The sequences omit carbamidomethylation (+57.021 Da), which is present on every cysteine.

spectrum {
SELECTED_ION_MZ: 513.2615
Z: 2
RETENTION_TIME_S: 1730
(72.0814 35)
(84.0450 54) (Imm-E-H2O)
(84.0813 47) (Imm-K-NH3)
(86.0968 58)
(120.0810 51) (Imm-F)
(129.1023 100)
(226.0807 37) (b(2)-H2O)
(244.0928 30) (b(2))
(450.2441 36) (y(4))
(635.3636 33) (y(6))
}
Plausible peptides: {"ENFGKGFAR": 0.90}
Mods: none; Precursor error: -0.6 ppm; Bond coverage: 3 of 8; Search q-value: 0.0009; Residues the ladder does not order: E1-N2, G4-K5, G6-R9

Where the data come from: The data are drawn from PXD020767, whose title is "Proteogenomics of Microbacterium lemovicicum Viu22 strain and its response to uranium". The sample is from Microbacterium sp. LEw-1055. Experimental condition: strain: Viu22. The digest was prepared with trypsin. Instrument for these spectra: Q Exactive HF.